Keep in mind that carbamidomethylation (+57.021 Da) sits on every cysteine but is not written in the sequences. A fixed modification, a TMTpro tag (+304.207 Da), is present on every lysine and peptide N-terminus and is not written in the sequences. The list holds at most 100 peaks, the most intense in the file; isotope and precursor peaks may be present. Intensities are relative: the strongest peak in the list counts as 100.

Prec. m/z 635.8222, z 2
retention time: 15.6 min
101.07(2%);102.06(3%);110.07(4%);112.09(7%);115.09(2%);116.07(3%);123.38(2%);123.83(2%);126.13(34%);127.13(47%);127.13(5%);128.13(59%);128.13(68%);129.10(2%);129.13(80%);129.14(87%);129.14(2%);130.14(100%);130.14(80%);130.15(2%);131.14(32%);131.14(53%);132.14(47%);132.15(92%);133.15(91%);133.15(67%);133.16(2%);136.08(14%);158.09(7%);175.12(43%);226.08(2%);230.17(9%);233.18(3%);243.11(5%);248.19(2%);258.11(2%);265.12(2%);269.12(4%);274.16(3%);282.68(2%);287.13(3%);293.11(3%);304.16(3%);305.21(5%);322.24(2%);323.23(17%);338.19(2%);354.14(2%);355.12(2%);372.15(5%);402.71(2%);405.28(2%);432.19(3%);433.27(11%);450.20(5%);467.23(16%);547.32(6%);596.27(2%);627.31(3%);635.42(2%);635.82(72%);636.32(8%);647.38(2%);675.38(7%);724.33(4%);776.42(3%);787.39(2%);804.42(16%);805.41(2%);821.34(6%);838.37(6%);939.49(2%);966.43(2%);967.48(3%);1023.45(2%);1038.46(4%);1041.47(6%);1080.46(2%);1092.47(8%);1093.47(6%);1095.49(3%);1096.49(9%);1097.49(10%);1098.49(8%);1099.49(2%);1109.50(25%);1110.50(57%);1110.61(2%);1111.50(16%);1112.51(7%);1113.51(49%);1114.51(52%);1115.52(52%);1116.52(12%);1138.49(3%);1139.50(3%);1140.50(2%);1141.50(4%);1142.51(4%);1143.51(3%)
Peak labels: 175.12 is y1; 304.16 is y2; 467.23 is y3; 596.27 is y4; 724.33 is y5; 838.37 is y6; 433.27 is b1; 547.32 is b2; 675.38 is b3; 804.42 is b4; 967.48 is b5; 158.09 is y1-NH3; 287.13 is y2-NH3; 450.20 is y3-NH3; 821.34 is y6-NH3; 787.39 is b4-NH3; 405.28 is a1; 647.38 is a3; 776.42 is a4; 939.49 is a5; 627.31 is precursor-NH3²⁺; 635.82 is precursor²⁺; 354.14 is int(NQE-H2O); 372.15 is int(NQE); 101.07 is imm Q; 102.06 is imm E; 112.09 is imm R-NH3; 136.08 is imm Y; 305.21 is cleaved tag; 126.13 is reporter ion; 127.13 is reporter ion; 127.13 is reporter ion; 128.13 is reporter ion; 128.13 is reporter ion; 129.13 is reporter ion; 129.14 is reporter ion; 129.14 is reporter ion; 130.14 is reporter ion; 130.14 is reporter ion; 130.15 is reporter ion; 131.14 is reporter ion; 131.14 is reporter ion; 132.14 is reporter ion; 132.15 is reporter ion; 133.15 is reporter ion; 133.15 is reporter ion; 133.16 is reporter ion; 636.32 is precursor²⁺+i
Peptide matches:
* QNQEYQ[+0.9840]R 0.99
Precursor mass error: +1.9 ppm; Explained intensity: 74%; Source protein: Keratin, type I cytoskeletal 19 (KRT19, P08727); Species: Homo sapiens; Observed mass: 1269.630 Da; Residues the ladder does not order: none

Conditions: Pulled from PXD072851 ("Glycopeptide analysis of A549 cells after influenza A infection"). Recorded for this sample: organism: Homo sapiens; influenza A virus; strain: A549; material: cells; fraction: F13. The digest was prepared with trypsin. These are HCD spectra.